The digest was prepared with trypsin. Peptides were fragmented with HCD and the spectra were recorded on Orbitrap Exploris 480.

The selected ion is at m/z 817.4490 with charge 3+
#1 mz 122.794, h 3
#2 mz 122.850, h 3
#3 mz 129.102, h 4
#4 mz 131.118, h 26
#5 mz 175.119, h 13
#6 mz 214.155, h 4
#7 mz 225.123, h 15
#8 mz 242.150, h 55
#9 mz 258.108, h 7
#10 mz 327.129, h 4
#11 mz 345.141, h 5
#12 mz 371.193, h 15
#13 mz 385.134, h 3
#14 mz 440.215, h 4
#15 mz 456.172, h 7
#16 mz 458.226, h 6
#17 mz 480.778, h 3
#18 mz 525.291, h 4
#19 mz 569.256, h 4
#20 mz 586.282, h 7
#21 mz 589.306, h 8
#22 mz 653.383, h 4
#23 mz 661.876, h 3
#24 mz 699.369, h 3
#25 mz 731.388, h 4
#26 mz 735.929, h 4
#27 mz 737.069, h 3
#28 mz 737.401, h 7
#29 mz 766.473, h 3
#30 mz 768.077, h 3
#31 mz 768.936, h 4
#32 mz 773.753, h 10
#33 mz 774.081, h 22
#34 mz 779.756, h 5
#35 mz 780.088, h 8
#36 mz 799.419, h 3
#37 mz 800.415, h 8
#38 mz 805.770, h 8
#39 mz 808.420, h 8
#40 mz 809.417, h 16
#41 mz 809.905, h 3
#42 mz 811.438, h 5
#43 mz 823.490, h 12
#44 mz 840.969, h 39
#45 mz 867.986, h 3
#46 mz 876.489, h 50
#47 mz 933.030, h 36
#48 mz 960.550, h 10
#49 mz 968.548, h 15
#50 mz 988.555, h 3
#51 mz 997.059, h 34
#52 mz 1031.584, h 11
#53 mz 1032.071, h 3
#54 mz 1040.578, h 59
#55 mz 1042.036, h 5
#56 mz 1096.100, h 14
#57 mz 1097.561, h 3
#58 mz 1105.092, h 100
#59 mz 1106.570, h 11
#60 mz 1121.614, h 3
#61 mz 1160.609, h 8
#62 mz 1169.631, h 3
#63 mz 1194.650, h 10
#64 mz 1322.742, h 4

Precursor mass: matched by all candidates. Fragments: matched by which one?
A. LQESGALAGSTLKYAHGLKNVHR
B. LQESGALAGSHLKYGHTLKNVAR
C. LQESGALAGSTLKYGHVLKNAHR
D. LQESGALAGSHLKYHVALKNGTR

Select A (LQESGALAGSTLKYAHGLKNVHR). Totals of matched b and y ions: 24 for A, 14 for B, 18 for C and 14 for D.

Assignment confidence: firm, 99%
Ion assignments: 175.12 y1+, 214.16 a2+, 225.12 b2-NH3+, 242.15 b2+, 258.11 int. QE, 327.13 int. QES-H2O, 345.14 int. QES, 371.19 b3+, 440.22 b4-H2O+, 458.23 b4+, 480.78 y8++, 525.29 y4+, 569.26 b6-NH3+, 586.28 b6+, 653.38 y5+, 661.88 y11++, 699.37 b7+, 737.07 y21+++, 737.40 y21+++ isotope, 766.47 y6+, 768.94 y13++, 779.76 y22+++, 780.09 y22+++ isotope, 809.42 b9-H2O+, 811.44 p-H2O+++, 823.49 y7+, 840.97 y15++, 876.49 y16++, 933.03 y17++, 960.55 y8+, 968.55 y18++, 997.06 y19++, 1031.58 y9+, 1032.07 y20-NH3++, 1040.58 y20++, 1096.10 y21-H2O++, 1105.09 y21++, 1160.61 y22-NH3++, 1194.65 y10+, 1322.74 y11+